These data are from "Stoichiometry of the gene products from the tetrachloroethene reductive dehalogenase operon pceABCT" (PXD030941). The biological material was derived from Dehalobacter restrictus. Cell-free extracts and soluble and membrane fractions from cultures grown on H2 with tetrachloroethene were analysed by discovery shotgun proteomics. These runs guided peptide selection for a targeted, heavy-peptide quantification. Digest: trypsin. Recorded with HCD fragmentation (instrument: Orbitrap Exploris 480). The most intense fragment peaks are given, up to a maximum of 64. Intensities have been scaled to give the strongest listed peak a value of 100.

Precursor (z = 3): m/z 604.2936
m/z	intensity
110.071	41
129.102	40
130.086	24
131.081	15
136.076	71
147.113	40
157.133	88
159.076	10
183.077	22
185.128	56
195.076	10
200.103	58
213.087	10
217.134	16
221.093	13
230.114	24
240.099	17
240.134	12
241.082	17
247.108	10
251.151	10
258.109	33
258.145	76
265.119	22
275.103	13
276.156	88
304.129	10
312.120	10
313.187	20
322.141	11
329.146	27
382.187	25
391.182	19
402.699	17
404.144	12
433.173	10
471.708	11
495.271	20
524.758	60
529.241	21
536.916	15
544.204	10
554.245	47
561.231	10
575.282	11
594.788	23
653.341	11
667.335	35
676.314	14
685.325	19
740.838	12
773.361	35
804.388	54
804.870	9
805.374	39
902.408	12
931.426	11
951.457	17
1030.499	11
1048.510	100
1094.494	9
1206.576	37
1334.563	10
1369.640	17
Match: IAQEYGTPFHIYDEK
Probability correct: 0.99
Modified residues: none | Monoisotopic mass: 1809.8574 Da | Explained intensity: 82% | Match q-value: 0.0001 | Protein: Diaminopimelate decarboxylase (lysA, A0A857DGJ6) | Location: 16-30 | Order not shown by the fragments: I1-A2
Interpreted peaks: 110.07 (imm. H) | 129.10 (y1-H2O) | 130.09 (y1-NH3) | 131.08 (int GT-CO) | 136.08 (imm. Y) | 147.11 (y1) | 157.13 (a2) | 159.08 (int GT) | 185.13 (b2) | 200.10 (int AQ) | 221.09 (int YG) | 230.11 (int QE-CO) | 240.10 (int QE-H2O) | 251.15 (int HI) | 258.11 (int QE) | 258.15 (y2-H2O) | 276.16 (y2) | 304.13 (int YGT-H2O) | 313.19 (b3) | 322.14 (int YGT) | 329.15 (int AQE) | 382.19 (int PFH) | 391.18 (y3) | 402.70 (y6++) | 495.27 (int PFHI) | 524.76 (y8++) | 529.24 (int HIYD) | 554.25 (y4) | 575.28 (y9++) | 594.79 (y10-H2O++) | 667.34 (y5) | 676.31 (y11-H2O++) | 685.33 (y11++) | 740.84 (y12-H2O++) | 773.36 (int PFHIYD) | 804.39 (y6) | 804.87 (y13-H2O++) | 951.46 (y7) | 1030.50 (y8-H2O) | 1048.51 (y8) | 1206.58 (y10) | 1369.64 (y11)